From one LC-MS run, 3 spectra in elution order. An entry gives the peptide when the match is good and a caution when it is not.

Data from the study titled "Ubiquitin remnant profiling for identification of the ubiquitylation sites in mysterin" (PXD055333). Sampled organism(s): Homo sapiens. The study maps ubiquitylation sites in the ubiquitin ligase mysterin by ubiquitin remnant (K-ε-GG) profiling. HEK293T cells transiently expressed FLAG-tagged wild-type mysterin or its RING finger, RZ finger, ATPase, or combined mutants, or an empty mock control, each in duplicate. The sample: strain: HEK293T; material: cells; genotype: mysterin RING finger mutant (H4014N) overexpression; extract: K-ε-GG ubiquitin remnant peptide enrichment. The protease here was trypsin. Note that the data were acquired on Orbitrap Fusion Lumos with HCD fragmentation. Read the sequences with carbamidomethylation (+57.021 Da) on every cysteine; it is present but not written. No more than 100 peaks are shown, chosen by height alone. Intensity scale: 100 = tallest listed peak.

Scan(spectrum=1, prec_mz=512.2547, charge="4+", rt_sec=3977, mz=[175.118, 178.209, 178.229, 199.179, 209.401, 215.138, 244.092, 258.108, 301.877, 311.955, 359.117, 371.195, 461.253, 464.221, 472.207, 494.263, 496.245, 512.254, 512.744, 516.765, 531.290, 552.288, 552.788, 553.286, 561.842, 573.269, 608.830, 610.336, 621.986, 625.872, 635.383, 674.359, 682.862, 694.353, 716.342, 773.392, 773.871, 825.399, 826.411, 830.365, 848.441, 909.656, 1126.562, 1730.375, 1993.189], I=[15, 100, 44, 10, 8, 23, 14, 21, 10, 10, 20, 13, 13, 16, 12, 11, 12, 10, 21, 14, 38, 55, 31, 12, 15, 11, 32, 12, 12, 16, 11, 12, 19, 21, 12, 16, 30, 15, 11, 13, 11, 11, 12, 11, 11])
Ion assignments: 244.092 b2, 359.117 b3, 371.195 int(QEI), 472.207 b4, 512.254 precursor^4+, 516.765 y7^2+, 552.288 y8^2+, 552.788 y8^2+ isotope, 553.286 y8^2+ 2nd isotope, 608.830 y9^2+, 635.383 y4, 830.365 b7
Plausible peptides: {"DQDLTQEIAMEHFVK(+114.04)K": "60%", "DQDLTQEIAMEHFVKK(+114.04)": "30%"}
The peaks do not settle the modification site.
Taxon: Homo sapiens
Measured neutral mass: 2044.990 Da

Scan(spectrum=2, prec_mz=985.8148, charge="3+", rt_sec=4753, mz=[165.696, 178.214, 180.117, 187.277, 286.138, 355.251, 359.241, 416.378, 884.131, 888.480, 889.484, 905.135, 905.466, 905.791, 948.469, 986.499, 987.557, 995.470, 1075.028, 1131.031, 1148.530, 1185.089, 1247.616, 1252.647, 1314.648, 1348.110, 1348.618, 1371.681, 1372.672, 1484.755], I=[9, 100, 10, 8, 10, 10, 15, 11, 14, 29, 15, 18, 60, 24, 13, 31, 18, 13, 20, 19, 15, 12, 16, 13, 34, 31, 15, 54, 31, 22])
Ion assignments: 286.138 b3, 359.241 y3, 888.480 y8, 889.484 y8 isotope, 987.557 y9, 1314.648 y12, 1371.681 y13, 1484.755 y14
Plausible peptides: {"IGDSSQGDNNLQK(+114.04)LGPDDVSVDIDAIR": "90%"}
PTMs: a diglycine remnant of ubiquitin on K13
Intensity explained: 28%
Bonds covered: 7 of 26
Taxon: Homo sapiens
Measured neutral mass: 2954.423 Da

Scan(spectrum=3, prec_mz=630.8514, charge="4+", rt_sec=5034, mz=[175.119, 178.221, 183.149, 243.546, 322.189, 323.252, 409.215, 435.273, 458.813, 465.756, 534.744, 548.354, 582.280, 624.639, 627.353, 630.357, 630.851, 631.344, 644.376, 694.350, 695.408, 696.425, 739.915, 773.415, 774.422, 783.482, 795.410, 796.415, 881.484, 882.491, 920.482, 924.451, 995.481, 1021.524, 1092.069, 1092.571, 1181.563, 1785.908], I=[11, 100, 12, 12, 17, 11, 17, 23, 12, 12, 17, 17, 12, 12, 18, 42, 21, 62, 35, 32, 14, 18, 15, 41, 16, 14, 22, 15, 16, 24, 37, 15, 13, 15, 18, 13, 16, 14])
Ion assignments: 175.119 y1, 409.215 b7^2+, 465.756 b8^2+, 627.353 y5-17, 630.851 precursor^4+, 644.376 y5, 773.415 y6, 774.422 y6 isotope, 920.482 y7, 1021.524 y8
Plausible peptides: {"KPIPDEHLILK(+114.04)TTFEDLIQR": "85%"}
PTMs: a diglycine remnant of ubiquitin on K11
Intensity explained: 27%
Bonds covered: 7 of 19
Taxon: Homo sapiens
Measured neutral mass: 2519.376 Da